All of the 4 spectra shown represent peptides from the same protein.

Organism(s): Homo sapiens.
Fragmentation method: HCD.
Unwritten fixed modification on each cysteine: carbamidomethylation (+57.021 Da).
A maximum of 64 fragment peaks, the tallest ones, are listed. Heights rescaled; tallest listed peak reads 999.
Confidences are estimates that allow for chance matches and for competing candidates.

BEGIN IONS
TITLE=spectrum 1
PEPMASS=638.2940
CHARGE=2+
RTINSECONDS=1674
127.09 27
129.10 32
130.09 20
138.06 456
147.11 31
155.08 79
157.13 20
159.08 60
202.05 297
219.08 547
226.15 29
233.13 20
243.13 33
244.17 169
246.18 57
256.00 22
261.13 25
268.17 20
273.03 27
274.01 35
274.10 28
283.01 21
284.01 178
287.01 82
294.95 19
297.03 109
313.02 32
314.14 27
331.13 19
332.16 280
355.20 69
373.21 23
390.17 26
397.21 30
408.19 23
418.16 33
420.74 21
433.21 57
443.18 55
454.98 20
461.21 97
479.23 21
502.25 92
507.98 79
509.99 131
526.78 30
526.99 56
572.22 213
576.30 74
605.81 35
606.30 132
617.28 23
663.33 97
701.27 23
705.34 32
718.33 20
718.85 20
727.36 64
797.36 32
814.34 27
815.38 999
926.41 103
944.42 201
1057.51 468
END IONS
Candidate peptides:
1. AM(ox)LEPTDEEPK [99%]
Peak labels: 147.11 y1; 244.17 y2; 373.21 y3; 502.25 y4; 617.28 y5; 718.33 y6; 815.38 y7; 408.19 y7++; 944.42 y8; 1057.51 y9; 219.08 b2; 332.16 b3; 461.21 b4; 129.10 y1-H2O; 130.09 y1-NH3; 226.15 y2-H2O; 355.20 y3-H2O; 797.36 y7-H2O; 926.41 y8-H2O; 155.08 b2-CH4SO; 268.17 b3-CH4SO; 397.21 b4-CH4SO; 433.21 a4; 606.30 precursor-CH4SO++; 233.13 int M(ox)L-CO; 243.13 int LE; 261.13 int M(ox)L; 314.14 int PTD; 390.17 int M(ox)LE; 443.18 int EPTD; 572.22 int PTDEE

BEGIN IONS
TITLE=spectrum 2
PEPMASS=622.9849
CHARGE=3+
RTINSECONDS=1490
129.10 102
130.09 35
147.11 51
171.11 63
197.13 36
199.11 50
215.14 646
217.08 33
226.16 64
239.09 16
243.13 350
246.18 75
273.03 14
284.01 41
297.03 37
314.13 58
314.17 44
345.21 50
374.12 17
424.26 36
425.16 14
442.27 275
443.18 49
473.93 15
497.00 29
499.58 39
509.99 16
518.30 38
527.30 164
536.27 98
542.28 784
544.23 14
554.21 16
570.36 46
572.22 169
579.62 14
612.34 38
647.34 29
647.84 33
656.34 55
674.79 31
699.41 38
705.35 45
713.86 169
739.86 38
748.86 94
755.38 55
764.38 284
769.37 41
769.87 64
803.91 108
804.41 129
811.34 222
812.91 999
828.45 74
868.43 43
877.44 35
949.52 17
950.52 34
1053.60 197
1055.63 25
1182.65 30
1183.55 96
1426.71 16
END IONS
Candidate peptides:
1. LEPTDEEPKEEKPPTK [99%]
Peak labels: 147.11 y1; 345.21 y3; 442.27 y4; 570.36 y5; 699.41 y6; 828.45 y7; 1053.60 y9; 527.30 y9++; 1182.65 y10; 656.34 y11++; 1426.71 y12; 713.86 y12++; 764.38 y13++; 812.91 y14++; 542.28 y14+++; 877.44 y15++; 243.13 b2; 129.10 y1-H2O; 130.09 y1-NH3; 424.26 y4-H2O; 518.30 y9-H2O++; 647.34 y11-H2O++; 705.35 y12-NH3++; 755.38 y13-H2O++; 803.91 y14-H2O++; 868.43 y15-H2O++; 215.14 a2; 171.11 int PT-CO; 199.11 int PT; 217.08 int TD; 226.16 int PK; 314.13 int PTD; 374.12 int DEE; 443.18 int EPTD; 572.22 int PTDEE; 612.34 int PKEEK; 647.84 y11-H2O++ 13C; 804.41 y14-H2O++ 13C

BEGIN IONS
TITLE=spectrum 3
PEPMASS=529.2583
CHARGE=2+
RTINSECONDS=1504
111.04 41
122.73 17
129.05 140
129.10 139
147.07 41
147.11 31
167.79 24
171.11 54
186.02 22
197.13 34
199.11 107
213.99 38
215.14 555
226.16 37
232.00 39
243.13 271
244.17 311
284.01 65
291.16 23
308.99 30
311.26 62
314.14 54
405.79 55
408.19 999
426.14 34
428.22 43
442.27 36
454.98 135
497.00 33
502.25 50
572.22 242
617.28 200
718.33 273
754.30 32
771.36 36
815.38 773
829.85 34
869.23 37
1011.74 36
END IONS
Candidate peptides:
1. LEPTDEEPK [99%]
Peak labels: 147.11 y1; 244.17 y2; 502.25 y4; 617.28 y5; 718.33 y6; 815.38 y7; 408.19 y7++; 243.13 b2; 129.10 y1-H2O; 226.16 y2-H2O; 215.14 a2; 171.11 int PT-CO; 199.11 int PT; 314.14 int PTD; 572.22 int PTDEE

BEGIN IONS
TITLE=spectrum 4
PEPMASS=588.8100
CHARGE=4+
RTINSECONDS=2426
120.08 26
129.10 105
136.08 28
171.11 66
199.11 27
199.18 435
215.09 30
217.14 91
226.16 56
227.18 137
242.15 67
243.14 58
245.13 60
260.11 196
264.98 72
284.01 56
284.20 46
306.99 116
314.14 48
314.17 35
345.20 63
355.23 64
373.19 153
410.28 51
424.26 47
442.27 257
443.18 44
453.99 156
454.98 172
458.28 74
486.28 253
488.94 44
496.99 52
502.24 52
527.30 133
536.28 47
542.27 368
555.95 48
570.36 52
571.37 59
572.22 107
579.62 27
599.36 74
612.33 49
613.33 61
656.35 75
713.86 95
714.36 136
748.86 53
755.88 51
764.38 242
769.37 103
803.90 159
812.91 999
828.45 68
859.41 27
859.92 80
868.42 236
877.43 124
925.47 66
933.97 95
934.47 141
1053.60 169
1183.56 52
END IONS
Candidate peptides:
1. LIGAMLEPTDEEPKEEKPPTK [99%]
Peak labels: 442.27 y4; 570.36 y5; 828.45 y7; 1053.60 y9; 527.30 y9++; 656.35 y11++; 713.86 y12++; 764.38 y13++; 812.91 y14++; 542.27 y14+++; 877.43 y15++; 933.97 y16++; 227.18 b2; 284.20 b3; 355.23 b4; 486.28 b5; 599.36 b6; 129.10 y1-H2O; 424.26 y4-H2O; 755.88 y13-NH3++; 803.90 y14-H2O++; 868.42 y15-H2O++; 925.47 y16-NH3++; 199.18 a2; 458.28 a5; 571.37 a6; 171.11 int IG; 199.11 int PT; 217.14 int ML-CO; 226.16 int PK; 242.15 int IGA; 243.14 int LE; 245.13 int ML; 260.11 int GAM; 314.14 int PTD; 373.19 int IGAM; 443.18 int EPTD; 612.33 int PKEEK; 714.36 y12++ 13C; 934.47 y16++ 13C

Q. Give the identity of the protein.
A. X antigen family member 2 (XAGE2, Q96GT9).

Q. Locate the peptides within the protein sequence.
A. LIGAMLEPTDEEPKEEKPPTK (22-42), AMLEPTDEEPK (25-35), LEPTDEEPK (27-35), LEPTDEEPKEEKPPTK (27-42).

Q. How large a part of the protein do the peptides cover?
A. Residue count: 21 covered of 111 total (19%).